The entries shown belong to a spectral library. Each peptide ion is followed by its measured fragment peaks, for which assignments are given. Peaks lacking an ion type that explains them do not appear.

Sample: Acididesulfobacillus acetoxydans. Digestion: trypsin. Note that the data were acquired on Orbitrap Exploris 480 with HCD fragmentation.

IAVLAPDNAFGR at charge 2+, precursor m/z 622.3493
<pre>
776.3735		100 y7
847.4104		52 y8
185.1295		45 b2
960.4975		41 y9
284.1984		36 b3
564.2925		17 y5
388.6909		16 y7^2+
355.2360		15 int AVLA
157.1344		12 a2
1059.5671		12 y10
213.1601		10 int VL
175.1203		10 y1
424.2100		9 y8^2+
1130.6013		6 y11
679.3218		5 y6
397.2830		5 b4
759.3505		4 y7-NH3
120.0815		4 Imm-F
112.0877		3 Imm-R-NH3
</pre>
Match probability: 99%

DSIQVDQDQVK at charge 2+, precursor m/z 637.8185
<pre>
831.4249		100 y7
732.3562		88 y6
959.4847		60 y8
942.4590		51 y8-NH3
298.1414		45 b3-H2O
471.2401		29 y8-H2O^2+
617.3290		24 y5
242.1514		22 int IQ
203.0671		19 b2
101.0715		15 Imm-Q
147.1138		15 y1
444.2122		14 b4
316.1518		14 b3
489.2688		14 y4
941.4767		12 y8-H2O
129.1027		9 y1-H2O
175.0721		9 a2
374.2423		8 y3
600.3027		8 y5-NH3
244.0947		7 int DQ
487.1810		6 int DQDQ
343.1627		6 int QVD
715.3287		6 y6-NH3
246.1827		6 y2
200.1403		5 int QV-CO
1072.5706		5 y9
130.0868		5 y1-NH3
288.1571		4 a3
228.1350		4 int QV
357.2162		4 y3-NH3
543.2785		4 b5
426.1984		4 b4-H2O
480.2482		4 y8^2+
185.0567		4 b2-H2O
358.1689		3 y6-NH3^2+
356.2299		3 y3-H2O
536.7883		3 y9^2+
599.3180		3 y5-H2O
359.1215		2 int DQD
329.1830		2 int SIQ
</pre>
Match probability: 99%